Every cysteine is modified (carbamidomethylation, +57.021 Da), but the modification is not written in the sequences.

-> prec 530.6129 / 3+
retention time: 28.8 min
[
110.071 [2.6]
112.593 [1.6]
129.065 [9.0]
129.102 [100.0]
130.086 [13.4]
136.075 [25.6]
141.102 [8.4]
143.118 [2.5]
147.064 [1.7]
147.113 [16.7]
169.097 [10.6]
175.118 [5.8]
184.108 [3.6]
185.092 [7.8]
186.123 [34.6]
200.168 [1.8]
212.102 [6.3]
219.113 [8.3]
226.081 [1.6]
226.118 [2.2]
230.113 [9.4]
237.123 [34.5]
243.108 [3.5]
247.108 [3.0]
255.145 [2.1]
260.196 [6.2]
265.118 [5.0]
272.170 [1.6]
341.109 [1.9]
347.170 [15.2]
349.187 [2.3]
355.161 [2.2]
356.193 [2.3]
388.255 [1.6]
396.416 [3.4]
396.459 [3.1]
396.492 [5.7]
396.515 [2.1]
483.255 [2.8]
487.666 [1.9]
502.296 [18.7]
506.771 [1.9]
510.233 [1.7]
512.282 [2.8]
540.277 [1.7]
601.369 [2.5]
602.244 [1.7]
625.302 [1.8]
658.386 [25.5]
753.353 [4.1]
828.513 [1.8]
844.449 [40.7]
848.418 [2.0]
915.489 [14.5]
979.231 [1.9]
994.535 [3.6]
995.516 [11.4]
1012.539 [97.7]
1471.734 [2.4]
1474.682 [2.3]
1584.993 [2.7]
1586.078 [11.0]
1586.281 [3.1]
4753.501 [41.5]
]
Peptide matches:
1. GATYGKPAGEGVNQLK (0.99)
Calculated mass: 1588.8209 Da; Intensity explained: 76%; Bonds covered: 11 of 15; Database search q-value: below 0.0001
Peaks accounted for: 129.065 = b2, 129.102 = y1-18, 130.086 = y1-17, 136.075 = imm(Y), 141.102 = int PA-28, 147.113 = y1, 169.097 = int PA, 186.123 = int GK, 212.102 = b3-18, 226.118 = int PAG, 230.113 = b3, 237.123 = int TY-28, 243.108 = int NQ, 247.108 = int TY-18, 260.196 = y2, 265.118 = int TY, 349.187 = int YGK, 355.161 = int PAGE, 356.193 = int NQL, 388.255 = y3, 502.296 = y4, 506.771 = y10(2+), 601.369 = y5, 658.386 = y6, 844.449 = y8, 915.489 = y9, 994.535 = y10-18, 995.516 = y10-17, 1012.539 = y10

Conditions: The analysed material came from Schistosoma mansoni. Sample details: material: esophageal fragment of adult worm; time: adult, 45 days after mouse infection. Proteolytic enzyme: trypsin. Spectra from Q Exactive HF.